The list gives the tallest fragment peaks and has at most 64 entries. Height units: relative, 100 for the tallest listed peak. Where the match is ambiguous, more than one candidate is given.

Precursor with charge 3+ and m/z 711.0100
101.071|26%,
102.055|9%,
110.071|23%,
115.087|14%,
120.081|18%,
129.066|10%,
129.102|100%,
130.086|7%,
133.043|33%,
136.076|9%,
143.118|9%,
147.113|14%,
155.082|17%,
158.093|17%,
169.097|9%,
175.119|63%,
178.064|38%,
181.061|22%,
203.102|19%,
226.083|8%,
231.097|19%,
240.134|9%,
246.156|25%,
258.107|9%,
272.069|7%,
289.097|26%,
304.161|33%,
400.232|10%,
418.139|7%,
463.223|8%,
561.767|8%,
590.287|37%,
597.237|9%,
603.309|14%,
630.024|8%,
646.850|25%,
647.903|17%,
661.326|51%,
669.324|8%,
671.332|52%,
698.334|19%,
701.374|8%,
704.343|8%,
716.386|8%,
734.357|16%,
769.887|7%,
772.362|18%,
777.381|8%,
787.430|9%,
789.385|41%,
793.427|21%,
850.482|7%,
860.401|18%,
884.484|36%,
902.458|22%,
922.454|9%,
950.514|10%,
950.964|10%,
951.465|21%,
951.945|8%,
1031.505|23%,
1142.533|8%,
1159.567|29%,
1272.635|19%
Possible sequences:
#1 C[Carbamidomethyl]QEANQKIQELQASQEAR (confident)
Calculated mass: 2130.0124 Da
Error: -2.0 ppm
Intensity explained: 37%
Bond coverage: 11 of 17
Protein match: Mitotic spindle assembly checkpoint protein MAD1 (MAD1L1, Q9Y6D9)
Observed mass: 2130.008 Da
Peak identities:
101.071|26% (imm(Q)),
102.055|9% (imm(E)),
110.071|23% (unassigned),
115.087|14% (unassigned),
120.081|18% (unassigned),
129.066|10% (unassigned),
129.102|100% (unassigned),
130.086|7% (unassigned),
133.043|33% (a1+),
136.076|9% (unassigned),
143.118|9% (unassigned),
147.113|14% (unassigned),
155.082|17% (unassigned),
158.093|17% (y1-NH3+),
169.097|9% (unassigned),
175.119|63% (y1+),
178.064|38% (unassigned),
181.061|22% (unassigned),
203.102|19% (unassigned),
226.083|8% (unassigned),
231.097|19% (unassigned),
240.134|9% (unassigned),
246.156|25% (y2+),
258.107|9% (unassigned),
272.069|7% (b2-NH3+),
289.097|26% (b2+),
304.161|33% (unassigned),
400.232|10% (unassigned),
418.139|7% (b3+),
463.223|8% (unassigned),
561.767|8% (unassigned),
590.287|37% (y5+),
597.237|9% (unassigned),
603.309|14% (unassigned),
630.024|8% (unassigned),
646.850|25% (unassigned),
647.903|17% (unassigned),
661.326|51% (y6+),
669.324|8% (unassigned),
671.332|52% (unassigned),
698.334|19% (unassigned),
701.374|8% (unassigned),
704.343|8% (unassigned),
716.386|8% (unassigned),
734.357|16% (unassigned),
769.887|7% (unassigned),
772.362|18% (y7-NH3+),
777.381|8% (unassigned),
787.430|9% (unassigned),
789.385|41% (y7+),
793.427|21% (unassigned),
850.482|7% (unassigned),
860.401|18% (unassigned),
884.484|36% (unassigned),
902.458|22% (y8+),
922.454|9% (unassigned),
950.514|10% (unassigned),
950.964|10% (unassigned),
951.465|21% (unassigned),
951.945|8% (unassigned),
1031.505|23% (y9+),
1142.533|8% (y10-NH3+),
1159.567|29% (y10+),
1272.635|19% (y11+)

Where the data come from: Taxon: Homo sapiens. The sample: material: primary fibroblasts; treatment: untreated control; extract: nuclear protein fraction; method: LC-MS/MS Q Exactive, data-dependent, label-free. Cleavage enzyme: trypsin. Fragmentation by HCD.